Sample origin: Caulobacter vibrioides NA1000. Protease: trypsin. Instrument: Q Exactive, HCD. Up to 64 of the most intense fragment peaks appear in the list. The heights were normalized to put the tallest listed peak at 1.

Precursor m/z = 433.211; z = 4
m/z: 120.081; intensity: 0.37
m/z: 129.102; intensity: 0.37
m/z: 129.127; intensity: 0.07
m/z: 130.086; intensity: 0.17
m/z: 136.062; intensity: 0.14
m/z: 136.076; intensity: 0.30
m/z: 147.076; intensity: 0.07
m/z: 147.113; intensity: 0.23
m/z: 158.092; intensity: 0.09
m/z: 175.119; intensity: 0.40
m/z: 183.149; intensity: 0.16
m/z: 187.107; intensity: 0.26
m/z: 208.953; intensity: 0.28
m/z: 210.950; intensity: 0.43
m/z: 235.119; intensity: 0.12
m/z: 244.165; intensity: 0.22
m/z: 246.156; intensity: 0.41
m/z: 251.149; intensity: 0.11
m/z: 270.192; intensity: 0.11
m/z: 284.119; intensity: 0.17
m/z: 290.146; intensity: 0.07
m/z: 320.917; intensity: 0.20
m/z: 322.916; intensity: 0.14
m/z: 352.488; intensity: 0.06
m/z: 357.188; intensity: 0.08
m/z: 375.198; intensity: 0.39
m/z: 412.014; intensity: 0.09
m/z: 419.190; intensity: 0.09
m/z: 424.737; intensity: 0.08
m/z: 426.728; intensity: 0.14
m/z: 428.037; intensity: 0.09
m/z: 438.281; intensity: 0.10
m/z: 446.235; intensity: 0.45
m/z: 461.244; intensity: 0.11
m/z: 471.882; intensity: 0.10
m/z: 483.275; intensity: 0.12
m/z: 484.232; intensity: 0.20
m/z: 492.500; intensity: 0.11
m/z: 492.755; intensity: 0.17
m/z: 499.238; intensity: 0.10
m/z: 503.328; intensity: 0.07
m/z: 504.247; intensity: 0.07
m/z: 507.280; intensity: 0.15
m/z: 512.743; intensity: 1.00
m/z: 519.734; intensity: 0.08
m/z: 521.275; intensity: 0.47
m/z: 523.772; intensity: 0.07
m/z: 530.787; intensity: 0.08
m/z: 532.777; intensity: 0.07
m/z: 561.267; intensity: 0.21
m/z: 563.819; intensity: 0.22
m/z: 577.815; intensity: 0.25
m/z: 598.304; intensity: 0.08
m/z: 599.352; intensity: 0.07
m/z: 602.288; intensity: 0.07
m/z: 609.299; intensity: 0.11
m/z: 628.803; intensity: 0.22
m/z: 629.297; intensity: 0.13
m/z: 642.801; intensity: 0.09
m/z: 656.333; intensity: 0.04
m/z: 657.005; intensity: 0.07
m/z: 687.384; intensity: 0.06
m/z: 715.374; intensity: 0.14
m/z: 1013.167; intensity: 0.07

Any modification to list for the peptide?
No, none to report.

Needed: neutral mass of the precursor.
1728.815 Da, found by subtracting 1.00728 from the m/z and multiplying the difference by 4.

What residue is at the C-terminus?
The residue is arginine (R).

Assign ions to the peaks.
y1 = 175.119 | y2 = 246.156 | y3 = 375.198 | y4 = 446.235 | y5 = 609.299 | b6 = 602.288 | b7 = 715.374 | b9++ = 484.232 | b10++ = 512.743 | b11++ = 561.267 | b12++ = 642.801 | y1-NH3 = 158.092 | y3-H2O = 357.188 | Y immonium = 136.076

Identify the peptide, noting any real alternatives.
SRGAETLHDGPYAEAR
Conf.: very strong, 99%